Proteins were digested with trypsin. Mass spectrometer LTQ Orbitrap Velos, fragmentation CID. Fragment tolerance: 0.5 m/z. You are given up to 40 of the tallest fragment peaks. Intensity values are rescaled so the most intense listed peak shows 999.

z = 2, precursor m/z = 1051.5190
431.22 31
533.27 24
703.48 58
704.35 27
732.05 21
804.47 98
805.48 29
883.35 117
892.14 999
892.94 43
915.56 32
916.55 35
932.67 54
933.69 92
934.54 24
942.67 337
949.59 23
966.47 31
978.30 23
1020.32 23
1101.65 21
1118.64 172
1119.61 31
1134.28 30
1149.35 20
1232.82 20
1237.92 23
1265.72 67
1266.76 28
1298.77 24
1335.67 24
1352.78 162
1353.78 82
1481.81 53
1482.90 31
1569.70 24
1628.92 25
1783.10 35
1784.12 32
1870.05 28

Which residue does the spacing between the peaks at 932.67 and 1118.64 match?
Measured gap 185.97 versus residue mass 186.08: a match to tryptophan (W).

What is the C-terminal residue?
K, lysine.

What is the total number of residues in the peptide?
Its length is 19 residues.

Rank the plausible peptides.
1) SMTPGFESFWQTGLSLVSK 99%

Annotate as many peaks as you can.
892.14 y16 2+, 942.67 y17 2+, 1118.64 y10, 1352.78 y12, 883.35 y16-H2O 2+ or y16-NH3 2+, 804.47 y8, 933.69 y17-H2O 2+, 1353.78 y12 13C, 1265.72 y11, 703.48 y7, 932.67 y9, 1481.81 y13, 915.56 y9-NH3, 1482.90 y13 13C, 966.47 b9-H2O, 1119.61 y10 13C, 805.48 y8 13C, 1266.76 y11 13C, 704.35 y7 13C, 1628.92 y14, 1569.70 b14, 1335.67 y12-NH3, 533.27 y5, 1298.77 b11, 1101.65 y10-NH3

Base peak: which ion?
It is y16 2+ at m/z 892.14: the last 16 residues (PGFESFWQTGLSLVSK), charge 2+.

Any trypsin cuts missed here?
Missed sites: 0.

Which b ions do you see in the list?
b11 and b14.

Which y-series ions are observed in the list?
y5, y7, y8, y9, y10, y11, y12, y13, y14, y16 and y17.